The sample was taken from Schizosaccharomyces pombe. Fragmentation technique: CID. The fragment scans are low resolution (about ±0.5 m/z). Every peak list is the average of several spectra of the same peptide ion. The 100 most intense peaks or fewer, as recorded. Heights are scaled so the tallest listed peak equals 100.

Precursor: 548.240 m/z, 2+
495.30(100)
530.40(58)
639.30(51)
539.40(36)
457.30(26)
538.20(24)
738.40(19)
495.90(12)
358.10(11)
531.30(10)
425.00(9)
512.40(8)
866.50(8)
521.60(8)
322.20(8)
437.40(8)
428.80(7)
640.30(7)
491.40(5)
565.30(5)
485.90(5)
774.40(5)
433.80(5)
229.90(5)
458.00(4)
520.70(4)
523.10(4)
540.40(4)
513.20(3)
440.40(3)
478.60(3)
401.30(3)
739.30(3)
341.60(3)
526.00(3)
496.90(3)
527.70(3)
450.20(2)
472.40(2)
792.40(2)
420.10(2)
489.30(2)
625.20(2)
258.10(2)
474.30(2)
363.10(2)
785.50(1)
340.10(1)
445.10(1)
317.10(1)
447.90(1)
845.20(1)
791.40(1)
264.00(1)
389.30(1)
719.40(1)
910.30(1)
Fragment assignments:
y2 +M[Oxidation]R: 322.20
y3 +D: 437.40
y4 +T: 538.20
y5 +T: 639.30
y6 +V: 738.40
y7 +Q: 866.50
y7 2+: 433.80
y8 2+ +D: 491.40
b3 +NDQ: 358.10
b4 +V: 457.30
b7 +TTD: 774.40
y7-H2O 2+: 425.00
parent-H2O 2+: 539.40
y5 isotope: 640.30
y6 isotope: 739.30
Interpretation: NDQVTTDM[Oxidation]R
Match confidence: 0.99
Calculated mass: 1094.4662 Da
Share of listed intensity explained: 44%
From protein: Probable argininosuccinate lyase (argx, P50514)
Protein's organism: Schizosaccharomyces pombe
Residues whose order the peaks leave open: M8-R9